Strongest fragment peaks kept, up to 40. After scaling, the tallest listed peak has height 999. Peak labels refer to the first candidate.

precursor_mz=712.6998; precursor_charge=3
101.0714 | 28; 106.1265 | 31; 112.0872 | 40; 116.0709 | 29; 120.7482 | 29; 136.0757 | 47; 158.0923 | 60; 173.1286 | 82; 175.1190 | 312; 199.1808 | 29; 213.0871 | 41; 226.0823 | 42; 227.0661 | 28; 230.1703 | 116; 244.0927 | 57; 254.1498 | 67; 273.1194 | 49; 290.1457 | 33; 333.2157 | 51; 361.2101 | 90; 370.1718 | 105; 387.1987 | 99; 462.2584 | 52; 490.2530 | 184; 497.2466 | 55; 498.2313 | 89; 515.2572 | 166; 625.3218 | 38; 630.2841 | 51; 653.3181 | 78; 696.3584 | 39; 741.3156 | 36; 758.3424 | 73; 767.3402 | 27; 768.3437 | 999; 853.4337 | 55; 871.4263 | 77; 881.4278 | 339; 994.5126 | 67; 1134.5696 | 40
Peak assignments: y1 +R = 175.1190 | y2 +D = 290.1457 | y3 +P = 387.1987 | y4 +Q = 515.2572 | y5 +D = 630.2841 | y6 +Q = 758.3424 | y7 +I = 871.4263 | b1 +(+229.16)-M = 361.2101 | b2 +E = 490.2530 | b3 +Y = 653.3181 | b4 +D = 768.3437 | b5 +L = 881.4278 | b6 +L = 994.5126 | y1-NH3 = 158.0923 | y2-NH3 = 273.1194 | y3-NH3 = 370.1718 | y4-H2O = 497.2466 | y4-NH3 = 498.2313 | y6-NH3 = 741.3156 | b8-H2O = 1134.5696 | a1 = 333.2157 | a2 = 462.2584 | a3 = 625.3218 | a5 = 853.4337 | internal PD = 213.0871 | internal QD = 244.0927 | immonium Q = 101.0714 | immonium R-NH3 = 112.0872 | immonium Y = 136.0757 | whole tag = 230.1703
Best candidate: (+229.16)-MEYDLLASLIQDQPDR (99%)
Theoretical neutral mass: 2135.0772 Da; Intensity explained: 90%; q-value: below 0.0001; Species: Drosophila melanogaster; Observed mass: 2135.078 Da

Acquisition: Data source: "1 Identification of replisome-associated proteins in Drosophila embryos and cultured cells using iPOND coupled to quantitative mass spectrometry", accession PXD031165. Organism: Drosophila melanogaster. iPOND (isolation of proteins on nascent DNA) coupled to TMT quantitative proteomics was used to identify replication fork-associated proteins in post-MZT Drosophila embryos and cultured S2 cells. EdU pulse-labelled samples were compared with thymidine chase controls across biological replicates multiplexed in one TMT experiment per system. EdU pulse (about 10 min) or thymidine chase (30 min), formaldehyde fixation, click biotinylation, streptavidin capture; trypsin digestion, TMT10plex labelling, MudPIT LC-MS/MS on Exploris 480 (embryos) or Q Exactive HF (S2 cells), Proteome Discoverer search results. Protease used: trypsin. Fragmentation = HCD.